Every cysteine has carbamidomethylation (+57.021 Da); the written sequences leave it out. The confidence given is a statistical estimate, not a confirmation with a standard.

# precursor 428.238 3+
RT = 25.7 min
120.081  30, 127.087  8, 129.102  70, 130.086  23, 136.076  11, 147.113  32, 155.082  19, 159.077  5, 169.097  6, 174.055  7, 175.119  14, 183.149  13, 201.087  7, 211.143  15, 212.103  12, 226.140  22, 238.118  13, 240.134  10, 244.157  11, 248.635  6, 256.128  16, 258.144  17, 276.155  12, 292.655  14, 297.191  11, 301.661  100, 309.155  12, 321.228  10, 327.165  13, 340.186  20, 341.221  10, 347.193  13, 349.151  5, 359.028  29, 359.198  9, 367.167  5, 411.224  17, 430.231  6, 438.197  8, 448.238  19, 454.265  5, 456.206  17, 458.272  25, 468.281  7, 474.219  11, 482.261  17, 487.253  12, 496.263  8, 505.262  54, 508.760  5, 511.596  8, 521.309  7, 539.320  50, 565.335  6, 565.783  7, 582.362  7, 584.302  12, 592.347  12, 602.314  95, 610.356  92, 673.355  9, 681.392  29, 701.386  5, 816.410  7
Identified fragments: 127.09 int. PG-CO, 129.10 y1-H2O, 130.09 y1-NH3, 147.11 y1, 155.08 int. PG, 159.08 int. GT, 169.10 int. AP, 183.15 int. PL-CO, 201.09 int. EA, 211.14 int. PL, 238.12 int. PGT-H2O, 240.13 int. AAP, 256.13 int. PGT, 258.14 y2-H2O, 276.16 y2, 292.66 y6-H2O^2+, 301.66 y6^2+, 321.23 b3-H2O, 327.17 int. APGT, 340.19 int. PLE, 347.19 y3, 411.22 int. PLEA, 430.23 y4-H2O, 448.24 y4, 456.21 int. PGTAE, 468.28 b4, 482.26 int. PLEAA, 487.25 y5-H2O, 505.26 y5, 521.31 b5-H2O, 539.32 b5, 582.36 a6, 584.30 y6-H2O, 592.35 b6-H2O, 602.31 y6, 610.36 b6, 673.36 y7, 681.39 b7
Candidate sequences: {"KPLEAAAPGTAEK": "99%"}
Modifications: none
Molecular formula: C56H95N15O19
Theoretical neutral mass: 1281.6929 Da
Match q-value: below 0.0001
Protein's organism: Mus musculus
Stretches of unproven order: K1-E4

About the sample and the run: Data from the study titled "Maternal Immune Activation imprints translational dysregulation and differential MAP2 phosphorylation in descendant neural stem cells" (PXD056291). Sample source (organism): Mus musculus. Sample details: material: neural stem cell line from fetal forebrain. Protein digestion was performed with trypsin. Measurements were performed with Q Exactive as the instrument.